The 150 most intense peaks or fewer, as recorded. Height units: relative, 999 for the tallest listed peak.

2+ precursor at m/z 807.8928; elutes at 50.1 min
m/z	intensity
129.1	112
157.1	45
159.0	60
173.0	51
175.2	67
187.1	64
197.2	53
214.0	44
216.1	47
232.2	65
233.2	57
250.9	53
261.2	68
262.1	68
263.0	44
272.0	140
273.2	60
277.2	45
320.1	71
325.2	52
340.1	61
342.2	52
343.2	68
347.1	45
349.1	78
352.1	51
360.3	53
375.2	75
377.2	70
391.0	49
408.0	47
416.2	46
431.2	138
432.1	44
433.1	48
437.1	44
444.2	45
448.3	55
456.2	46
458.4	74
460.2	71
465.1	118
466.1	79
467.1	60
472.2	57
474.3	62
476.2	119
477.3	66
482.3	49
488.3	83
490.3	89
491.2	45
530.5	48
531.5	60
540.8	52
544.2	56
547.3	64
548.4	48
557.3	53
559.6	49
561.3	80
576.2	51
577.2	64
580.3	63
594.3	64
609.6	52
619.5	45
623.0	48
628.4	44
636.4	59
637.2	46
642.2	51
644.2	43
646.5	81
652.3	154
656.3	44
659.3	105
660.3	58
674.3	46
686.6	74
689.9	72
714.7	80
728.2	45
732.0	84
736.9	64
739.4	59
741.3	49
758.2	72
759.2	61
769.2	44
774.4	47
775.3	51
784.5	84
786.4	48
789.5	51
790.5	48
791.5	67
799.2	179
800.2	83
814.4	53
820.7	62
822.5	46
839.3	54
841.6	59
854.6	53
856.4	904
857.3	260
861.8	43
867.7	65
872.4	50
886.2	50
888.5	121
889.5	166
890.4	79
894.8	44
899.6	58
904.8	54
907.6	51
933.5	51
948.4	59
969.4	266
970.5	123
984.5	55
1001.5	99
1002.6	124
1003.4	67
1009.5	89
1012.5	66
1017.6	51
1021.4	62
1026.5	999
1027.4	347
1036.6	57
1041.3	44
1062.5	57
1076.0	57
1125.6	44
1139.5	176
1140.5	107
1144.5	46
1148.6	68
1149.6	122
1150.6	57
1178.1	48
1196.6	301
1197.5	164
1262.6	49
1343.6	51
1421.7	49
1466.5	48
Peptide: GVDFGLGIGFSSESSR (high)
Mods: none; Chemical formula: C70H107N19O25; Precursor error: +1.5 ppm; Matched intensity: 38%; Cleavages seen: 9 of 15; Order not fixed by the main ion series: G1-D3, G9-F10, S11-E13
Peaks accounted for:
mz,ion
129.1,a2
175.2,y1
272.0,b3
349.1,y3
448.3,a5
460.2,y4-H2O
476.2,b5
561.3,a6
628.4,b7-H2O
646.5,b7
652.3,y6
856.4,y8
857.3,y8 isotope
969.4,y9
970.5,y9 isotope
1009.5,y10-NH3
1026.5,y10
1027.4,y10 isotope
1139.5,y11
1140.5,y11 isotope
1196.6,y12
1197.5,y12 isotope
1343.6,y13

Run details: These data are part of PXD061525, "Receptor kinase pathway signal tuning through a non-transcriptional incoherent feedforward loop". Sampled organism(s): Arabidopsis thaliana. The study asks how CLE45 peptide signalling through the receptor kinase BAM3 regulates its downstream effector MAKR5 in Arabidopsis vascular development. MAKR5-GFP was immunoprecipitated from wild-type or bam3-2 backgrounds after mock or CLE45 treatment in three experiments (roots, seedlings, VISUAL-assay cotyledons). Interactors and MAKR5 phosphorylation were analysed by LC-MS/MS. The sample: treatment: CLE45 peptide; material: roots; dose: 20 nM; time: 3 h treatment; extract: anti-GFP immunoprecipitate, gel lane 15-250 kDa. Digestion of the proteins employed trypsin. MS instrument: Orbitrap Fusion. MS2 resolution: low (0.5 m/z tolerance).